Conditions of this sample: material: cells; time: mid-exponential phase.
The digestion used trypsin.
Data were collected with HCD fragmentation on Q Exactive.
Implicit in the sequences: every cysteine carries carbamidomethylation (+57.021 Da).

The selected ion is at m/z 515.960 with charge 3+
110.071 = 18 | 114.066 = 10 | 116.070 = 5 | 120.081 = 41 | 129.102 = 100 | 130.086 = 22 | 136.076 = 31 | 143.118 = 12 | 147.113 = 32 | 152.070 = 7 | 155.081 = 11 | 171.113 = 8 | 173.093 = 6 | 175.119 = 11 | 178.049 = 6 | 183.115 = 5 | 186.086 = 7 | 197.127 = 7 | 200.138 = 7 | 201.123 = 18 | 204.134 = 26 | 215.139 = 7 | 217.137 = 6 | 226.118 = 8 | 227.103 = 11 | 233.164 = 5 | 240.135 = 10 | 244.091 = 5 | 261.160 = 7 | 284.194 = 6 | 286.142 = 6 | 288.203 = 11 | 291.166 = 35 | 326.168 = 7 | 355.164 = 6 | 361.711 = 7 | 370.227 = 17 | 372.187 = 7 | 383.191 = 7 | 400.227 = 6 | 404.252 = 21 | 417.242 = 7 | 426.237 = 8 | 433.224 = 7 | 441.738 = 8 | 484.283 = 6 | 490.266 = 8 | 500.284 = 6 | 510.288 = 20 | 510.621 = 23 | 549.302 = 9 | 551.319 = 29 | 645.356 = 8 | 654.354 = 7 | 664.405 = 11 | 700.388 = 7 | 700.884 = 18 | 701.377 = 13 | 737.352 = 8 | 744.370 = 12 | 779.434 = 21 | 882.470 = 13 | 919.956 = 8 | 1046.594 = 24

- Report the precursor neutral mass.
  The value is 1544.858 Da, the product of (m/z − 1.00728) and 3.

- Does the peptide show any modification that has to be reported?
  No, none.

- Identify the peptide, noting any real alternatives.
  KQDKPGIDIFISGK (prob. 99%)

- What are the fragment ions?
  - y1-H2O, 129.102
- b2-H2O(2+), 120.081
- y3, 291.166
- y1, 147.113
- y5, 551.319
- y2, 204.134
- y10, 1046.594
- precursor-NH3(3+) iso1, 510.621
- y1-NH3, 130.086
- y7, 779.434
- y4, 404.252
- precursor-NH3(3+), 510.288
- internal IS, 201.123
- b8, 882.470
- internal GI-CO, 143.118
- y6, 664.405
- internal PG, 155.081
- b2-NH3, 240.135
- y12(2+), 645.356
- b8(2+), 441.738
- internal GI, 171.113
- b8-NH3(2+), 433.224
- b6, 654.354
- b3, 372.187
- b13(2+), 700.388
- internal PGID, 383.191
- internal IF, 261.160
- b4, 500.284
- internal GID, 286.142
- b3-NH3, 355.164
- internal IS-H2O, 183.115
- internal IF-CO, 233.164
- internal QD, 244.091

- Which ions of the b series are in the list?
  b3, b4, b6, b8 and b13.

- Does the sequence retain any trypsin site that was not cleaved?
  Total missed: 1 (after K1).